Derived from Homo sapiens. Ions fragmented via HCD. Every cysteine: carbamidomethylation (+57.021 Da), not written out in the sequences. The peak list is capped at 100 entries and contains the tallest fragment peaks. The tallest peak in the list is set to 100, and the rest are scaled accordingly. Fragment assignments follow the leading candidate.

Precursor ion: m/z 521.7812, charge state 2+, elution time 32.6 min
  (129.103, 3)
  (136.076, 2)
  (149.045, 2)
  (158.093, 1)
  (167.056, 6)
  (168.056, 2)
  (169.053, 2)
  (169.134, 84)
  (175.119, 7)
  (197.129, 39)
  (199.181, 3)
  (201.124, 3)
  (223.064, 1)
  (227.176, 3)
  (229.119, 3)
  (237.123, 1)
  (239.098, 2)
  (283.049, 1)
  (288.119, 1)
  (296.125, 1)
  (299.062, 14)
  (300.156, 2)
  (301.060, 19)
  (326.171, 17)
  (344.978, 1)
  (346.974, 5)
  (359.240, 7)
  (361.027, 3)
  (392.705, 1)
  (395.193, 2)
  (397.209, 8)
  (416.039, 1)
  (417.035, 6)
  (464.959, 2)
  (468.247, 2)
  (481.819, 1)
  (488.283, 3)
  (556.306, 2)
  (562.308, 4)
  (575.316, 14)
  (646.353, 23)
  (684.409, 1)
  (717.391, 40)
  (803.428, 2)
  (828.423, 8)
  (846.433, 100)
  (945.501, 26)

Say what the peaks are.
175.119 -> y1 +R; 359.240 -> y3 +AL; 488.283 -> y4 +E; 575.316 -> y5 +S; 646.353 -> y6 +A; 717.391 -> y7 +A; 846.433 -> y8 +E; 945.501 -> y9 +V; 197.129 -> b2 +PV; 326.171 -> b3 +E; 397.209 -> b4 +A; 468.247 -> b5 +A; 158.093 -> y1-NH3; 828.423 -> y8-H2O; 169.134 -> a2; 201.124 -> int VE-CO; 229.119 -> int VE; 288.119 -> int ASE; 300.156 -> int VEA

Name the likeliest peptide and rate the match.
PVEAASEALR (0.99)

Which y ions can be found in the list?
y1, y3, y4, y5, y6, y7, y8 and y9.

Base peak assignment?
That peak, m/z 846.433, is y8: the last 8 residues (EAASEALR), charge 1+.